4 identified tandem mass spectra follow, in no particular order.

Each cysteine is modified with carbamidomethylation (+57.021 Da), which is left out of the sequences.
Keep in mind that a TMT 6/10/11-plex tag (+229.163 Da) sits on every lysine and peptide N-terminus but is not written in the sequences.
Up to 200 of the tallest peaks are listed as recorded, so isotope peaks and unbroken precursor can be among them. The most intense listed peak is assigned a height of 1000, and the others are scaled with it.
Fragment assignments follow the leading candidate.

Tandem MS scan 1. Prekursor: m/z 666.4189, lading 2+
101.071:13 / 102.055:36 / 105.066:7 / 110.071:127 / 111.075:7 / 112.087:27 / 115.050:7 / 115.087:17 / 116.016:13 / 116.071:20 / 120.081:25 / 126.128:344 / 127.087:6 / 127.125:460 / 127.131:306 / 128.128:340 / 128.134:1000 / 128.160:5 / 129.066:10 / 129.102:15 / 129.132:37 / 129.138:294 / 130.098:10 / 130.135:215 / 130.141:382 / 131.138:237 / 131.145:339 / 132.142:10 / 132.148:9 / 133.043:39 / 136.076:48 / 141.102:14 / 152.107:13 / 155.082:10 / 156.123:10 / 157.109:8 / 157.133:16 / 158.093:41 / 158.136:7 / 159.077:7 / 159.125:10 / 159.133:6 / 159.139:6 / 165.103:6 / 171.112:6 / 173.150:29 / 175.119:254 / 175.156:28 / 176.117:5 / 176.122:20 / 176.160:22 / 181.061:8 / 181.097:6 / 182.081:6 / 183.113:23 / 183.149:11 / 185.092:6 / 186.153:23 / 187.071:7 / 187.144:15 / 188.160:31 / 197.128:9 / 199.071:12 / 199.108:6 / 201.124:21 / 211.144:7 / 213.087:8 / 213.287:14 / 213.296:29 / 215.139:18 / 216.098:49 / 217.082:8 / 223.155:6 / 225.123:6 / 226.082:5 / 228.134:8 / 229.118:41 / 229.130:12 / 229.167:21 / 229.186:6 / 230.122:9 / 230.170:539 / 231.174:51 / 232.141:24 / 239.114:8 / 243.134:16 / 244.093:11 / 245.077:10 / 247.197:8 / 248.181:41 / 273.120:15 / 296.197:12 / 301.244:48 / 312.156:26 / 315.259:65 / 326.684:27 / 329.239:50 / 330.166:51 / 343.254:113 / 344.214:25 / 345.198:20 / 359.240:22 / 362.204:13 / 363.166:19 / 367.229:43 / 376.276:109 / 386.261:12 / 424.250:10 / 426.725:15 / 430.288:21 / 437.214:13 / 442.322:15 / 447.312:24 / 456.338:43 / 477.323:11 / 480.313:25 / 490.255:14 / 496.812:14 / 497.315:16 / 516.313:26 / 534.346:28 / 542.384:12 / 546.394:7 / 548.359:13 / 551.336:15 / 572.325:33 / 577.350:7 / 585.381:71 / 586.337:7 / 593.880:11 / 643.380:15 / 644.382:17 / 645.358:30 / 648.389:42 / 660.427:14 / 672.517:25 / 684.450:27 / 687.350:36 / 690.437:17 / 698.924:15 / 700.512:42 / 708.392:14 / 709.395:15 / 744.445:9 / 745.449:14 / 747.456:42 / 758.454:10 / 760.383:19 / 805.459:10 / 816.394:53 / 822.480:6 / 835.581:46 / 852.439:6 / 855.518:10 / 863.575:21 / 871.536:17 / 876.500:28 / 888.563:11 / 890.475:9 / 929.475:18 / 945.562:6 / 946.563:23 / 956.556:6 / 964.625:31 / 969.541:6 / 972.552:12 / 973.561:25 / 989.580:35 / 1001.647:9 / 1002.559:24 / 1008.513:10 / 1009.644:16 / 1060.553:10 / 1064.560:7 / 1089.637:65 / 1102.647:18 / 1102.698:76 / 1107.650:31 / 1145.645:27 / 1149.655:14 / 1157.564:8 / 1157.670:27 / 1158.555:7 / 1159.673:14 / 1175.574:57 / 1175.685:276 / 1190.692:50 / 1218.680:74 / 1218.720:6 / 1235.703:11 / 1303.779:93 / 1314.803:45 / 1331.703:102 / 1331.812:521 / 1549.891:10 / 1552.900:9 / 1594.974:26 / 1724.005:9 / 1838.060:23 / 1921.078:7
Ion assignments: 102.055 -> immonium E, 126.128 -> tag reporter, 127.125 -> tag reporter, 127.131 -> tag reporter, 128.128 -> tag reporter, 128.134 -> tag reporter, 129.132 -> tag reporter, 129.138 -> tag reporter, 130.135 -> tag reporter, 130.141 -> tag reporter, 131.138 -> tag reporter, 131.145 -> tag reporter, 132.142 -> tag reporter M+1, 132.148 -> tag reporter M+1, 230.170 -> whole tag, 231.174 -> whole tag M+1, 315.259 -> a1, 343.254 -> b1, 376.276 -> y1, 456.338 -> b2, 477.323 -> y2, 534.346 -> y3, 585.381 -> b3, 648.389 -> y4, 684.450 -> b4, 747.456 -> y5, 855.518 -> b6, 876.500 -> y6, 956.556 -> b7, 972.552 -> y7-NH3, 989.580 -> y7
Proposed peptide: LLEVNGTK (confidence 90%)
Intensity explained: 54%
Taxon: Homo sapiens

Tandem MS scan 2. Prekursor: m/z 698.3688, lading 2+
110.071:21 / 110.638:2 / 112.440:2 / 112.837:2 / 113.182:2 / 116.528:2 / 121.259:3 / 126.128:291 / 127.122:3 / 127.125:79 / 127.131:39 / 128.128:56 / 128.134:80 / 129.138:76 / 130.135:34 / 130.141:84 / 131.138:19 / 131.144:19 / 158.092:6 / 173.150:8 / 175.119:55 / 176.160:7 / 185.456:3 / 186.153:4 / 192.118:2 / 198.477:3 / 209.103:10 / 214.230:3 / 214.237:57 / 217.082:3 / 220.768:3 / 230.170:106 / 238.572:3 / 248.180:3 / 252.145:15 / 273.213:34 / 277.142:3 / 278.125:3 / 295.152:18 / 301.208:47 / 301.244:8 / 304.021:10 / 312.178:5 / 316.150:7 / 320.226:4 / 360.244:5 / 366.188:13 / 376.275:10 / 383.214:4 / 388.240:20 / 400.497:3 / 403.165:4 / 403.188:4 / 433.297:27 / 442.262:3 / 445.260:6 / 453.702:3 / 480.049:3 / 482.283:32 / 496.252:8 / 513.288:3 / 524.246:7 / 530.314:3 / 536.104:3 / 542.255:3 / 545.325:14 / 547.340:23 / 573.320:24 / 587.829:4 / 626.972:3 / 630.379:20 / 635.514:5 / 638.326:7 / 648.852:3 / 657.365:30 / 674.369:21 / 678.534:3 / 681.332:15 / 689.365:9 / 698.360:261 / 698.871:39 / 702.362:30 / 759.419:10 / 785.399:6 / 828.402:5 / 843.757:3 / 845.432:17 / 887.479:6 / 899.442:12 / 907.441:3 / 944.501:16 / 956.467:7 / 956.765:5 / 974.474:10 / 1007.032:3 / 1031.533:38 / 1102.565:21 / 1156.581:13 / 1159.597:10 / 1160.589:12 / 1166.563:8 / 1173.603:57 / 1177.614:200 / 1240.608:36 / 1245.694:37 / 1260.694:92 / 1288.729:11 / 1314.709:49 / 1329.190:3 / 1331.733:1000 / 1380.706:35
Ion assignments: 126.128 -> tag reporter, 127.122 -> tag reporter, 127.125 -> tag reporter, 127.131 -> tag reporter, 128.128 -> tag reporter, 128.134 -> tag reporter, 129.138 -> tag reporter, 130.135 -> tag reporter, 130.141 -> tag reporter, 131.138 -> tag reporter, 131.144 -> tag reporter, 230.170 -> whole tag, 273.213 -> a1, 301.208 -> b1, 360.244 -> a2, 376.275 -> y1, 388.240 -> b2, 433.297 -> y2, 445.260 -> b3, 530.314 -> y3-NH3, 545.325 -> a4, 547.340 -> y3, 573.320 -> b4, 630.379 -> y4-CH4SO, 674.369 -> a5, 689.365 -> parent-H2O^2+, 702.362 -> b5, 759.419 -> y5-CH4SO, 785.399 -> b6-CH4SO, 887.479 -> y6-CH4SO, 899.442 -> b7-CH4SO, 944.501 -> y7-CH4SO, 956.467 -> b8-CH4SO, 1031.533 -> y8-CH4SO
Proposed peptide: ASGQEM(+15.99)NGK (confidence 90%)
Intensity explained: 35%
Taxon: Homo sapiens

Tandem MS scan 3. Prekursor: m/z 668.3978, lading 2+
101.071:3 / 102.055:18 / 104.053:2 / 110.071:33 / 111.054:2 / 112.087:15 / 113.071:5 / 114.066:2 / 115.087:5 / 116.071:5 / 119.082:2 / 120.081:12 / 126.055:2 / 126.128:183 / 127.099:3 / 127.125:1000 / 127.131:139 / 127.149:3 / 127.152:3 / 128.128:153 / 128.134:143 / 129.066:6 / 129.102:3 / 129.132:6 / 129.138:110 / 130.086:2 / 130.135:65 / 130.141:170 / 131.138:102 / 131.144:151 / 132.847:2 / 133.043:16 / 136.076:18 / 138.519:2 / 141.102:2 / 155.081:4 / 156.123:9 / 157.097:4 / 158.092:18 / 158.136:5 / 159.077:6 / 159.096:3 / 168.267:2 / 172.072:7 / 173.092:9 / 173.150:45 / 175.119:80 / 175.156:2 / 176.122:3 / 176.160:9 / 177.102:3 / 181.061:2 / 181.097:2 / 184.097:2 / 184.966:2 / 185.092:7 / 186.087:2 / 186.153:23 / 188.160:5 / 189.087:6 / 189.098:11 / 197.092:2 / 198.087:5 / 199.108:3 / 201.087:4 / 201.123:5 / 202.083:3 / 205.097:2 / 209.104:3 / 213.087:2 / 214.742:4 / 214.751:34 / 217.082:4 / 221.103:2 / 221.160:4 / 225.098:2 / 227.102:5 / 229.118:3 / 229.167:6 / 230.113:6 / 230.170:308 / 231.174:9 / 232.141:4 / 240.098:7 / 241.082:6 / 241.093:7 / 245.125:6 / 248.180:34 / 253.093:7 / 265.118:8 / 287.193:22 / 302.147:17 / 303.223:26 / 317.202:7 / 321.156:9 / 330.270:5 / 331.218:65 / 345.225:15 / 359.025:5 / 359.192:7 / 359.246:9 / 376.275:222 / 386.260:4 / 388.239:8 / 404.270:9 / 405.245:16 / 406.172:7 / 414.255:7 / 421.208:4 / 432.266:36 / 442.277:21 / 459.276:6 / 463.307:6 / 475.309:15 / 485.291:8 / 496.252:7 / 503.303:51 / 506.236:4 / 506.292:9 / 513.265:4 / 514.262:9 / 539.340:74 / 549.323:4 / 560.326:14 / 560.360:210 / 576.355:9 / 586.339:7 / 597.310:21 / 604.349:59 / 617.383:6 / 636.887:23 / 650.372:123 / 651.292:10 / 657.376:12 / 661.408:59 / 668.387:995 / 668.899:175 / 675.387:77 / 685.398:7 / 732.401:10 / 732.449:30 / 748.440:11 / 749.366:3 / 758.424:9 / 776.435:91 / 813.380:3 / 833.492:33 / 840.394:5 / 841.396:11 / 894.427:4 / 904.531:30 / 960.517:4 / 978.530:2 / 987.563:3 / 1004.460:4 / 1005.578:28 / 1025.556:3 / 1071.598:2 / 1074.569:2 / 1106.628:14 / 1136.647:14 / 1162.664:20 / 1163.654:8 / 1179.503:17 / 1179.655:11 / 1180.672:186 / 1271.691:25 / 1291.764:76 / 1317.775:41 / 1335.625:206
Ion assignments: 126.128 -> tag reporter, 127.125 -> tag reporter, 127.131 -> tag reporter, 128.128 -> tag reporter, 128.134 -> tag reporter, 129.132 -> tag reporter, 129.138 -> tag reporter, 130.135 -> tag reporter, 130.141 -> tag reporter, 131.138 -> tag reporter, 131.144 -> tag reporter, 230.170 -> whole tag, 231.174 -> whole tag M+1, 303.223 -> a1, 331.218 -> b1, 359.246 -> y1-NH3, 376.275 -> y1, 404.270 -> a2, 414.255 -> b2-H2O, 432.266 -> b2, 463.307 -> y2, 475.309 -> a3, 485.291 -> b3-H2O, 503.303 -> b3, 560.360 -> y3, 576.355 -> a4, 586.339 -> b4-H2O, 604.349 -> b4, 657.376 -> b5-H2O, 661.408 -> y4, 675.387 -> b5, 732.449 -> y5, 748.440 -> a6, 758.424 -> b6-H2O, 776.435 -> b6, 833.492 -> y6, 904.531 -> y7, 960.517 -> b8, 987.563 -> y8-H2O, 1005.578 -> y8
Proposed peptide: TTATATPSK (confidence 99%)
Intensity explained: 56%
Taxon: Homo sapiens

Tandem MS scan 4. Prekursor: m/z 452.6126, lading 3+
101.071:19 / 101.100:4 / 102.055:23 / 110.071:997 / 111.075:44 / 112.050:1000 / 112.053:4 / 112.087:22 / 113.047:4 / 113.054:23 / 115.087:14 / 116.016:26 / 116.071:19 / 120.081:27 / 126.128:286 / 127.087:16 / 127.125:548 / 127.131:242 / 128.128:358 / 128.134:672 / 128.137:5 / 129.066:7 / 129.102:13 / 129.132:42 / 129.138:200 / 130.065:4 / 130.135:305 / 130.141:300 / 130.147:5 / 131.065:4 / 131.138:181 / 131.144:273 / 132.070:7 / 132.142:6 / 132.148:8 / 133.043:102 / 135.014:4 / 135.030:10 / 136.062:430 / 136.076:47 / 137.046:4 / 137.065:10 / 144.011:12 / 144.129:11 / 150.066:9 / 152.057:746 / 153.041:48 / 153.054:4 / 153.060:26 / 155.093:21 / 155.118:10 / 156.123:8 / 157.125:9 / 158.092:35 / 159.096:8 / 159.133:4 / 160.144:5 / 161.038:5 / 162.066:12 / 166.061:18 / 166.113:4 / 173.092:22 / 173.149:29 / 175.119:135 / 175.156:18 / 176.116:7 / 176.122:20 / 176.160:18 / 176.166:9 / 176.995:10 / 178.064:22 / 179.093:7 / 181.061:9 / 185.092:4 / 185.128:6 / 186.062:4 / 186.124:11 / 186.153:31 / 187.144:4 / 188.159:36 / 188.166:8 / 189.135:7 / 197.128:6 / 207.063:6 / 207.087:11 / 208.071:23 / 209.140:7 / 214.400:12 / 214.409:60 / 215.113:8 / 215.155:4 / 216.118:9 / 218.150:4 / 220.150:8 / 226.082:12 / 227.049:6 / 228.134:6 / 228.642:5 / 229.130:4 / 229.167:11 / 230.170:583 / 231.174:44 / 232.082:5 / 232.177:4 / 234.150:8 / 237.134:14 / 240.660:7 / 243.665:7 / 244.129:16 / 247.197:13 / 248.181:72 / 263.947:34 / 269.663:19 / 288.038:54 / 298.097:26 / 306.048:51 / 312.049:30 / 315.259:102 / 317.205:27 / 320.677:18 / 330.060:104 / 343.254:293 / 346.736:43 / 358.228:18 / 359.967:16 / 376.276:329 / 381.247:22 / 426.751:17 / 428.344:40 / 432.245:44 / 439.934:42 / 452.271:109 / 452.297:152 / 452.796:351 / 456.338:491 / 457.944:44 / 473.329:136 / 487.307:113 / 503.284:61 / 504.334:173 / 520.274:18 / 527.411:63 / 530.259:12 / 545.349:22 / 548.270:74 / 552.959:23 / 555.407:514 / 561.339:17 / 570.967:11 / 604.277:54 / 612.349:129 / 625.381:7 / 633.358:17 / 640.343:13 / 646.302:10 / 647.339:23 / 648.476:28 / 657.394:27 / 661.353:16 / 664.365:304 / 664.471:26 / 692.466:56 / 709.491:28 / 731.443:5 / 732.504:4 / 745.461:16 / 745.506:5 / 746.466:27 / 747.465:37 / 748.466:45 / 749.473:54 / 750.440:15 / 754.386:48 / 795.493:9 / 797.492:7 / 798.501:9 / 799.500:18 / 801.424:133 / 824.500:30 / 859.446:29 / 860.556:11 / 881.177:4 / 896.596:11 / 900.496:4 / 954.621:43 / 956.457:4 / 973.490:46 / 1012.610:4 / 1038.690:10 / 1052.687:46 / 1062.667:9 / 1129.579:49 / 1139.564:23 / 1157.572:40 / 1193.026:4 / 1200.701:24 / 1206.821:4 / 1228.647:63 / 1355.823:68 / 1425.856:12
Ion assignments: 101.071 -> immonium Q, 110.071 -> immonium H, 111.075 -> immonium H M+1, 126.128 -> tag reporter, 127.125 -> tag reporter, 127.131 -> tag reporter, 128.128 -> tag reporter, 128.134 -> tag reporter, 128.137 -> tag reporter, 129.132 -> tag reporter, 129.138 -> tag reporter, 130.135 -> tag reporter, 130.141 -> tag reporter, 130.147 -> tag reporter, 131.138 -> tag reporter, 131.144 -> tag reporter, 132.142 -> tag reporter M+1, 132.148 -> tag reporter M+1, 133.043 -> immonium C(cam), 230.170 -> whole tag, 231.174 -> whole tag M+1, 232.177 -> whole tag M+2, 315.259 -> a1, 343.254 -> b1, 346.736 -> b4^2+, 376.276 -> y1, 426.751 -> b5^2+, 428.344 -> a2, 456.338 -> b2, 487.307 -> y2-NH3, 504.334 -> y2, 527.411 -> a3, 555.407 -> b3, 647.339 -> y3-NH3, 664.365 -> y3, 664.471 -> a4, 692.466 -> b4, 801.424 -> y4, 900.496 -> y5, 1355.823 -> parent
Proposed peptide: LLVHCQK (confidence 99%)
Intensity explained: 57%
Taxon: Homo sapiens

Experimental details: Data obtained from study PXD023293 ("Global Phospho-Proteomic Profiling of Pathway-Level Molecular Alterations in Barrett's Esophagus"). The sample was taken from Homo sapiens. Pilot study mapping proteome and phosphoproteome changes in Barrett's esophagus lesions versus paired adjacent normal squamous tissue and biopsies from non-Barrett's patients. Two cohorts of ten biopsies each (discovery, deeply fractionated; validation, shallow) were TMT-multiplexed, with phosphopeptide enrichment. For digestion, trypsin was used. Tandem mass spectra were obtained on Q Exactive HF-X. Note that fragments of known charge are reported as if singly charged.